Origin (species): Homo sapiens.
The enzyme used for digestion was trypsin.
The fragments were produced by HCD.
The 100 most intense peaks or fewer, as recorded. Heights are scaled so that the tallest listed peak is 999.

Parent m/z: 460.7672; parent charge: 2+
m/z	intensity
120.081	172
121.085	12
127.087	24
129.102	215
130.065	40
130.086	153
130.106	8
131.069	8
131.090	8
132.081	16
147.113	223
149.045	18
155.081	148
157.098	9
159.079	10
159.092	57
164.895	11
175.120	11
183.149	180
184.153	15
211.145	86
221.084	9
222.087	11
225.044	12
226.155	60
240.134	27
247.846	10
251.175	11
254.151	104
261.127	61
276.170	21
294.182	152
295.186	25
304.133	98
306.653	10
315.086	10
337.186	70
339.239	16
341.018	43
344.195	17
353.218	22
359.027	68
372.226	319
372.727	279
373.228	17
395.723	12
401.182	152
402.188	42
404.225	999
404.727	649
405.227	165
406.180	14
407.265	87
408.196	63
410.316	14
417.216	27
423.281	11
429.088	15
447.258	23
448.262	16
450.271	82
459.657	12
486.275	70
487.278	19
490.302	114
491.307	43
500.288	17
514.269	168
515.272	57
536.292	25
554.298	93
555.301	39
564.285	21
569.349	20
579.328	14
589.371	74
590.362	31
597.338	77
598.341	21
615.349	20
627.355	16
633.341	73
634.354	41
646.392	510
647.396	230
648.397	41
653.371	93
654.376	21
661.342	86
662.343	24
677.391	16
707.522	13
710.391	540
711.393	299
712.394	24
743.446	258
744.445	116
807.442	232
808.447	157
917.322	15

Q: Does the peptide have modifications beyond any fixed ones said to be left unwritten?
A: Yes. Modification list: oxidation on M5.

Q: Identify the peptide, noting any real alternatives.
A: LPGVM[Oxidation]LFK
Confidence: confident, 99%

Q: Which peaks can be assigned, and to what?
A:
immonium F 120.08
immonium F iso1 121.09
internal PG-CO 127.09
y1-H2O+ 129.10
y1-NH3+ 130.09
y1-H2O+ iso1 130.11
y1-NH3+ iso1 131.09
y1+ 147.11
internal PG 155.08
internal GV 157.10
a2+ 183.15
a2+ iso1 184.15
b2+ 211.15
internal PGV 254.15
internal M[Oxidation]L 261.13
y2-H2O+ 276.17
y2+ 294.18
y2+ iso1 295.19
internal GVM[Oxidation] 304.13
y7-CH4SO++ 372.23
y7-CH4SO++ iso1 372.73
y7-CH4SO++ iso2 373.23
y7++ 404.23
y7++ iso1 404.73
y7++ iso2 405.23
y3+ 407.27
internal M[Oxidation]LF 408.20
internal GVM[Oxidation]L 417.22
b5-CH4SO+ 450.27
a5+ 486.28
a5+ iso1 487.28
y4-CH4SO+ 490.30
y4-CH4SO+ iso1 491.31
b5+ 514.27
b5+ iso1 515.27
y4-H2O+ 536.29
y4+ 554.30
y4+ iso1 555.30
y5-CH4SO+ 589.37
b6+ 627.36
y6-CH4SO+ 646.39
y6-CH4SO+ iso1 647.40
y6-CH4SO+ iso2 648.40
y5+ 653.37
y5+ iso1 654.38
internal PGVM[Oxidation]LF 661.34
internal PGVM[Oxidation]LF iso1 662.34
y6+ 710.39
y6+ iso1 711.39
y6+ iso2 712.39
y7-CH4SO+ 743.45
y7-CH4SO+ iso1 744.45
y7+ 807.44
y7+ iso1 808.45

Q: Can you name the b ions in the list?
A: b2, b5 and b6.